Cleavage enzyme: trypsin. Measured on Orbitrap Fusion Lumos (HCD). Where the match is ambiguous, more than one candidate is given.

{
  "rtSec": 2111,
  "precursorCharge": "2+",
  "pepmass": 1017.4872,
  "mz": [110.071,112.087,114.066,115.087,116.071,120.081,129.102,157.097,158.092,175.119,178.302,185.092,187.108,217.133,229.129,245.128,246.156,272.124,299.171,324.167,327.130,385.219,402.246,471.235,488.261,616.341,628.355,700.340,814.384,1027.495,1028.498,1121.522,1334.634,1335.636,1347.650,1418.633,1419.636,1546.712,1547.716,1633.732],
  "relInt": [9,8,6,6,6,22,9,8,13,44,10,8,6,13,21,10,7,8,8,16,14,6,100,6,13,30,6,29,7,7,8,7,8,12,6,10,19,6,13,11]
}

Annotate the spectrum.
112.087 = immonium R-NH3, 120.081 = immonium F, 129.102 = internal GV-CO, 157.097 = internal GV, 158.092 = y1-NH3, 175.119 = y1, 185.092 = internal PS, 217.133 = a2, 229.129 = y2-NH3, 245.128 = b2, 246.156 = y2, 272.124 = internal VDG, 327.130 = internal PDN, 385.219 = y4-NH3, 402.246 = y4, 471.235 = b4-NH3, 488.261 = b4, 616.341 = y6, 700.340 = b6, 814.384 = b7, 1027.495 = b9, 1028.498 = b9 isotope, 1121.522 = y10, 1334.634 = y12, 1335.636 = y12 isotope, 1418.633 = b12, 1546.712 = y14

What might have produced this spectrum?
FPSRPDNVNFEDVDGVAR
Probability correct: 99%

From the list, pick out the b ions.
b2, b4, b6, b7, b9 and b12.